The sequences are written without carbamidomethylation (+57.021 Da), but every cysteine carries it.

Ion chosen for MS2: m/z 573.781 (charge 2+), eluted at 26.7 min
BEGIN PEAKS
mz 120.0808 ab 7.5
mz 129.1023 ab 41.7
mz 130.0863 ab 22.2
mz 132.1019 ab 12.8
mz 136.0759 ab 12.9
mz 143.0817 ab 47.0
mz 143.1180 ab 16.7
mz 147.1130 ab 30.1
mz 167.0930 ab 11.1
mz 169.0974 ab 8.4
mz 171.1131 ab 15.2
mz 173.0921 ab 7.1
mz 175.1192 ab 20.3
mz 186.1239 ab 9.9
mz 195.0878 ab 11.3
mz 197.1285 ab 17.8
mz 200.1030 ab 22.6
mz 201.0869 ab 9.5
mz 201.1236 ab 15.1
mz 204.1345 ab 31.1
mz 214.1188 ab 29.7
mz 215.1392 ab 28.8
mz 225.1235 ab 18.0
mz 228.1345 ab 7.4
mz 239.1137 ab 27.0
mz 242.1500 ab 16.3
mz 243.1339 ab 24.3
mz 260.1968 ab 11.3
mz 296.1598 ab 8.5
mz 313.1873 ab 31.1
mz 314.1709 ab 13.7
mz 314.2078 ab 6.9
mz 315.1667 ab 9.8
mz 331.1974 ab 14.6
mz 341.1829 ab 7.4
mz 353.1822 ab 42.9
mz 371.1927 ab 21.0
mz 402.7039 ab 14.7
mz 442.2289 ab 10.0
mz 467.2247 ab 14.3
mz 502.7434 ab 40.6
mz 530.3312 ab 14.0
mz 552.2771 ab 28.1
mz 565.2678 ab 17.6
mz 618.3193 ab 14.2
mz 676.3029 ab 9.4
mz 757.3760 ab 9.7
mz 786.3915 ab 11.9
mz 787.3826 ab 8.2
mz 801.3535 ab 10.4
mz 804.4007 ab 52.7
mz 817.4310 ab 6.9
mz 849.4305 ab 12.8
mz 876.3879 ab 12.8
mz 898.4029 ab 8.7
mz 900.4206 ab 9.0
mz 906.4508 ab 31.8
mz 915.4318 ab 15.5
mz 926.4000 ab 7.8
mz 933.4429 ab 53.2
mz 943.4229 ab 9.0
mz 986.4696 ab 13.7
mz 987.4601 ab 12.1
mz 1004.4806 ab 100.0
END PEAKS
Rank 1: (carb)-VAEWREEGK (99%)
Formula: C49H75N15O17 | Theoretical neutral mass: 1145.5465 Da | Backbone bonds with an ion: 6 of 8 | Source protein: RuvB-like 2 (RUVBL2, Q9Y230) | Observed mass: 1145.547 Da | Order not shown by the fragments: R5-E7
Explained peaks:
BEGIN PEAKS
mz 120.0808 ab 7.5 id ?
mz 129.1023 ab 41.7 id y1-H2O
mz 130.0863 ab 22.2 id y1-NH3
mz 132.1019 ab 12.8 id ?
mz 136.0759 ab 12.9 id ?
mz 143.0817 ab 47.0 id b1
mz 143.1180 ab 16.7 id ?
mz 147.1130 ab 30.1 id y1
mz 167.0930 ab 11.1 id ?
mz 169.0974 ab 8.4 id ?
mz 171.1131 ab 15.2 id ?
mz 173.0921 ab 7.1 id internal AE-CO
mz 175.1192 ab 20.3 id ?
mz 186.1239 ab 9.9 id a2
mz 195.0878 ab 11.3 id ?
mz 197.1285 ab 17.8 id ?
mz 200.1030 ab 22.6 id ?
mz 201.0869 ab 9.5 id internal AE
mz 201.1236 ab 15.1 id ?
mz 204.1345 ab 31.1 id y2
mz 214.1188 ab 29.7 id b2
mz 215.1392 ab 28.8 id ?
mz 225.1235 ab 18.0 id ?
mz 228.1345 ab 7.4 id ?
mz 239.1137 ab 27.0 id ?
mz 242.1500 ab 16.3 id ?
mz 243.1339 ab 24.3 id ?
mz 260.1968 ab 11.3 id ?
mz 296.1598 ab 8.5 id ?
mz 313.1873 ab 31.1 id ?
mz 314.1709 ab 13.7 id ?
mz 314.2078 ab 6.9 id ?
mz 315.1667 ab 9.8 id a3
mz 331.1974 ab 14.6 id ?
mz 341.1829 ab 7.4 id ?
mz 353.1822 ab 42.9 id ?
mz 371.1927 ab 21.0 id ?
mz 402.7039 ab 14.7 id y6(2+)
mz 442.2289 ab 10.0 id ?
mz 467.2247 ab 14.3 id y7(2+)
mz 502.7434 ab 40.6 id y8(2+)
mz 530.3312 ab 14.0 id ?
mz 552.2771 ab 28.1 id ?
mz 565.2678 ab 17.6 id p-NH3(2+)
mz 618.3193 ab 14.2 id y5
mz 676.3029 ab 9.4 id ?
mz 757.3760 ab 9.7 id ?
mz 786.3915 ab 11.9 id y6-H2O
mz 787.3826 ab 8.2 id ?
mz 801.3535 ab 10.4 id ?
mz 804.4007 ab 52.7 id y6
mz 817.4310 ab 6.9 id ?
mz 849.4305 ab 12.8 id ?
mz 876.3879 ab 12.8 id ?
mz 898.4029 ab 8.7 id ?
mz 900.4206 ab 9.0 id ?
mz 906.4508 ab 31.8 id ?
mz 915.4318 ab 15.5 id y7-H2O
mz 926.4000 ab 7.8 id b7-NH3
mz 933.4429 ab 53.2 id y7
mz 943.4229 ab 9.0 id b7
mz 986.4696 ab 13.7 id y8-H2O
mz 987.4601 ab 12.1 id y8-NH3
mz 1004.4806 ab 100.0 id y8
END PEAKS

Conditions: Origin (species): Homo sapiens. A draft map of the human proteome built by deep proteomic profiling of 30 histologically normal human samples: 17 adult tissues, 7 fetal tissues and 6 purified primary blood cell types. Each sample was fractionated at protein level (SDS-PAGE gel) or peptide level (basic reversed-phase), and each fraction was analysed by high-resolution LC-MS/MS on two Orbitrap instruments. Protease: trypsin. Fragmentation used: HCD.